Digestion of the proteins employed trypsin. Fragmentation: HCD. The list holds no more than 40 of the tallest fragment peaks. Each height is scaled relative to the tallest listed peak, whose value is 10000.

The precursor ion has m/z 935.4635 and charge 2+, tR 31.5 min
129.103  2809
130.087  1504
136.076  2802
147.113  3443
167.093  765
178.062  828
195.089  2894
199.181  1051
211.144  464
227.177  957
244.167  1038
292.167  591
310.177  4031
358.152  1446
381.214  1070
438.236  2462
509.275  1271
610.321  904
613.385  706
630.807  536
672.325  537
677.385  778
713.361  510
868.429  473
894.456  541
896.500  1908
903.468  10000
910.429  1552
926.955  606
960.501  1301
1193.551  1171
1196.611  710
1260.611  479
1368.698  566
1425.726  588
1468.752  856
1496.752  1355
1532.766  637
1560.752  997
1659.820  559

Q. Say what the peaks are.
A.
129.103  y1-H2O
130.087  y1-NH3
136.076  Y immonium
147.113  y1
199.181  a2
227.177  b2
292.167  y2-H2O
310.177  y2
381.214  y3
438.236  y4
509.275  y5
610.321  y6
613.385  b5-CH4SO
630.807  b11^2
672.325  b12-H2O^2
677.385  b5
896.500  b8-CH4SO
903.468  p-CH4SO^2
910.429  y9
926.955  p-NH3^2
960.501  b8
1193.551  y12
1196.611  b11-CH4SO
1260.611  b11
1368.698  b13-CH4SO
1425.726  b14-CH4SO
1496.752  b15-CH4SO
1532.766  a15
1560.752  b15
1659.820  b16-CH4SO

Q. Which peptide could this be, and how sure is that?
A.
- ILM[Oxidation]FRPADGNETAGAYK, 99%

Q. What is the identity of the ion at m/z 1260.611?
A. The signal at m/z 1260.611 is annotated b11: the first 11 residues (ILMFRPADGNE), charge 1+.

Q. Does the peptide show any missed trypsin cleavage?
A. The peptide contains none.

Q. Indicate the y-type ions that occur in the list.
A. y1, y2, y3, y4, y5, y6, y9 and y12.